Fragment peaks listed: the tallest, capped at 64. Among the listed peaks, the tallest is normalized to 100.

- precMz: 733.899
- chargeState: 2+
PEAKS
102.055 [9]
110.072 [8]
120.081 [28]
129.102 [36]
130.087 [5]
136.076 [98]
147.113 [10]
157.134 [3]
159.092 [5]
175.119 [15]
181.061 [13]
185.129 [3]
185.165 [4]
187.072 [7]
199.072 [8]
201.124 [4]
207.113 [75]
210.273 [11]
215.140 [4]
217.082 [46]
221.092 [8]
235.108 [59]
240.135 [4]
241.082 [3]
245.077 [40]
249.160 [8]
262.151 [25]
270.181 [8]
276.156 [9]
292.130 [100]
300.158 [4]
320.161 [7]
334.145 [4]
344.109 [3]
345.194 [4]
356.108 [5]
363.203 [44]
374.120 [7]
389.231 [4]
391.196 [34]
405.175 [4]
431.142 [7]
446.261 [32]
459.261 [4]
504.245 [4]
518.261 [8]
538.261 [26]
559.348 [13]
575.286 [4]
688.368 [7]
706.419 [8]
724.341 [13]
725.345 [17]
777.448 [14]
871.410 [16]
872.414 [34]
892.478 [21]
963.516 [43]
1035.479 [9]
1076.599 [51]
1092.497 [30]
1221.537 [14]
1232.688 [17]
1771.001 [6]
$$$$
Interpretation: AYGVIADAFIGIEK, probability 99%
Modified residues: none
Intensity explained: 64%
Cleavages seen: 11 of 13
From protein: Flavohemoprotein (hmp, P49852)
Location: 125-138
Taxon: Bacillus subtilis
Neutral mass: 1465.783 Da
Order not fixed by the main ion series: A1-Y2, G11-I12
Peak assignments:
102.055,imm(E)
120.081,imm(F)
129.102,y1-H2O
130.087,y1-NH3
136.076,imm(Y)
147.113,y1
157.134,int(IA-CO)
185.129,int(IA)
187.072,int(AD)
207.113,a2
221.092,int(YG)
235.108,b2
270.181,int(GVI)
276.156,y2
292.130,b3
300.158,int(IAD)
320.161,int(YGV)
363.203,a4
389.231,y7^2
391.196,b4
405.175,int(ADAF)
446.261,y4
559.348,y5
706.419,y6
777.448,y7
892.478,y8
963.516,y9
1076.599,y10
1232.688,y12

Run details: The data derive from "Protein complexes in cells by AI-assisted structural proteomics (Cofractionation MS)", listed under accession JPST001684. Taxonomy: Bacillus subtilis subsp. subtilis str. 168. Sample details: strain: 168. Protein cleavage by trypsin. Acquired on Q Exactive.